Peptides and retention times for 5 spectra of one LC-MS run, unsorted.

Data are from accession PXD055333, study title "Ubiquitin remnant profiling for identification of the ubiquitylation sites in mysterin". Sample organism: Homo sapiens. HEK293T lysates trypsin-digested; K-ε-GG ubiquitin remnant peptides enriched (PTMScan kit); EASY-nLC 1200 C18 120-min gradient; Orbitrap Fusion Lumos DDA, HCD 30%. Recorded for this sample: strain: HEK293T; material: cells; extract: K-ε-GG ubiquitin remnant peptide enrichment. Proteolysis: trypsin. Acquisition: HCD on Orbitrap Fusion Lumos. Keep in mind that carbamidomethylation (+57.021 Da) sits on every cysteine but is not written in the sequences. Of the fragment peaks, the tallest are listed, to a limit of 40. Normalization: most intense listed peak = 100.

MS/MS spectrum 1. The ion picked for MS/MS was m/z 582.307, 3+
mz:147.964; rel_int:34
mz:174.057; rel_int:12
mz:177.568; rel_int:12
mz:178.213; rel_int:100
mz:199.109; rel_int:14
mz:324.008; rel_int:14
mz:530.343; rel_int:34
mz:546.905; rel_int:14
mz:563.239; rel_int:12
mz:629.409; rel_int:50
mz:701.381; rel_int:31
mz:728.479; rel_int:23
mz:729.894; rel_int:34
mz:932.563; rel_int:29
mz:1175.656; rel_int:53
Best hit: (+42.01)-MLGPEGGEGFVVK(+114.04)LR
Chance of being right: 0.99
Lower-ranked matches: none
Explained peaks: y10 = 1175.656, y4 = 629.409, y13^2 = 729.894, y3 = 530.343, y12^2 = 701.381, y7 = 932.563, y5 = 728.479, b1 = 174.057
Recorded at 85.8 min

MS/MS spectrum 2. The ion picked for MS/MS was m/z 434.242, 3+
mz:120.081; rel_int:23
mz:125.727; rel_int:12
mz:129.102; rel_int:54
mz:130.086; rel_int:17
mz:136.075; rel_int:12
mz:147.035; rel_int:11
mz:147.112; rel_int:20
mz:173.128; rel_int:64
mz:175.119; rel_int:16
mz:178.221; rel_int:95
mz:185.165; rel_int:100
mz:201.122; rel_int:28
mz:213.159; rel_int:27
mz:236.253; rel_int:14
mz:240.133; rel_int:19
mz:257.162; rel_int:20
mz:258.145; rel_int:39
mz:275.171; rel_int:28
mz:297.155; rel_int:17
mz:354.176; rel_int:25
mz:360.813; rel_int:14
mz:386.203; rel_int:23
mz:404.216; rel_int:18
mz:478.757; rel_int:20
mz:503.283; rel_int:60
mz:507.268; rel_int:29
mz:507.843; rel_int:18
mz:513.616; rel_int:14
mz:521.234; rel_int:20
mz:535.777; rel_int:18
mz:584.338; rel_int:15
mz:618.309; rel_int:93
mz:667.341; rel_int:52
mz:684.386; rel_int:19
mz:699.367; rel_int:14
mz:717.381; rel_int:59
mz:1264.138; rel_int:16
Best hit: VLEK(+114.04)VDVEQK
Chance of being right: 0.99
Lower-ranked matches: none
Explained peaks: a2 = 185.165, y5 = 618.309, y4 = 503.283, y6 = 717.381, y1-H2O = 129.102, y2-NH3 = 258.145, y2 = 275.171, b2 = 213.159, y3-H2O = 386.203, y1 = 147.112, y2-H2O = 257.162, y8-H2O^2 = 535.777, y3 = 404.216, y1-NH3 = 130.086, b4 = 584.338, y6-H2O = 699.367
Recorded at 45.0 min

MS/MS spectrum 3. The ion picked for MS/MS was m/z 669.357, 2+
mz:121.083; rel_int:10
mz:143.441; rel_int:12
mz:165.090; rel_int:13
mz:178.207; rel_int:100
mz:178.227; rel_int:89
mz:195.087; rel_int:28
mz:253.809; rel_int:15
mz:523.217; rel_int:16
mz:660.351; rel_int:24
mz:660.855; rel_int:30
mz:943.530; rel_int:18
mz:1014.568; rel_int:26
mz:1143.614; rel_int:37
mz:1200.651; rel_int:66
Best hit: HGEAQVK(+114.04)IWR
Chance of being right: 0.99
Lower-ranked matches: none
Explained peaks: y9 = 1200.651, y8 = 1143.614, parent-H2O^2 iso1 = 660.855, b2 = 195.087, y7 = 1014.568, parent-H2O^2 = 660.351, y6 = 943.530, b5 = 523.217
Recorded at 42.9 min

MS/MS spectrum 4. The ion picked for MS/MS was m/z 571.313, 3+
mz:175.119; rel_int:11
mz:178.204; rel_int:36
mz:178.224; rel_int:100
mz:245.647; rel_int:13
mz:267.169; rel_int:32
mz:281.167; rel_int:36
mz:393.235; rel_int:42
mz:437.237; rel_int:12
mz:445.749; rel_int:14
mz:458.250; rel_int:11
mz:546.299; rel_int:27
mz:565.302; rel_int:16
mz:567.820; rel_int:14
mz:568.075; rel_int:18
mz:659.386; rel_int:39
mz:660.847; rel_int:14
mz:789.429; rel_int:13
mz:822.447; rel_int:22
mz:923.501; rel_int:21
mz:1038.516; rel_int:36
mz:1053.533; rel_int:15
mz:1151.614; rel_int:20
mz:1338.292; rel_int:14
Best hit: RVHPALDTYIK(+114.04)ER
Chance of being right: 0.99
Lower-ranked matches: none
Explained peaks: b3 = 393.235, y4 = 659.386, y7 = 1038.516, b5^2 = 281.167, y3 = 546.299, y5 = 822.447, y6 = 923.501, y8 = 1151.614, parent-H2O^3 = 565.302, b9 = 1053.533, b8^2 = 445.749, b4^2 = 245.647, b7 = 789.429, b8-NH3^2 = 437.237, y1 = 175.119
Recorded at 46.6 min

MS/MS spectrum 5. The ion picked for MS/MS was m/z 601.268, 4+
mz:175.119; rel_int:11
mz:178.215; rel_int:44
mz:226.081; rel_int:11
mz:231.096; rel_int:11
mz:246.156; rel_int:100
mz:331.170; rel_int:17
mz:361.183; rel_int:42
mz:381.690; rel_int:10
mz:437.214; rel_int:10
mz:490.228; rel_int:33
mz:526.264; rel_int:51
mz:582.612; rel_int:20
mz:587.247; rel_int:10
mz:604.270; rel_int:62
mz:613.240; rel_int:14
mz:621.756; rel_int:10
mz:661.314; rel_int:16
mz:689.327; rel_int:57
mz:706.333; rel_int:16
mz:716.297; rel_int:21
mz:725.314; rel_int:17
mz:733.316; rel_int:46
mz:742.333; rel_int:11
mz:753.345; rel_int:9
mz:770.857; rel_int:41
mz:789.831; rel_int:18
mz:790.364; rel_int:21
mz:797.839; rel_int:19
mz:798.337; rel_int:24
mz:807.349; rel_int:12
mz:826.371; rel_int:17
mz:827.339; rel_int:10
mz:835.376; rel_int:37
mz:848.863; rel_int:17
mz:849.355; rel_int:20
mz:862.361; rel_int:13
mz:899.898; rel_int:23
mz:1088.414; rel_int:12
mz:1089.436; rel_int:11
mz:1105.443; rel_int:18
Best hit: K(+114.04)PDAYTEQLHNEEENEDAR
Chance of being right: 0.99
Lower-ranked matches: none
Explained peaks: y2 = 246.156, y5 = 604.270, b5 = 689.327, b4 = 526.264, y6 = 733.316, y3 = 361.183, b12^2 = 770.857, b13^2 = 835.376, y4 = 490.228, y13-NH3^2 = 798.337, b14^2 = 899.898, y6-NH3 = 716.297, b6 = 790.364, y13-H2O^2 = 797.839, y9 = 1105.443, b13-H2O^2 = 826.371, y14-NH3^2 = 848.863, b11^2 = 706.333, y10-NH3^2 = 613.240, y7 = 862.361, y9-NH3 = 1088.414, y1 = 175.119, internal TE = 231.096, y12^2 = 742.333, y10^2 = 621.756, y5-NH3 = 587.247, b3-H2O = 437.214
Recorded at 47.1 min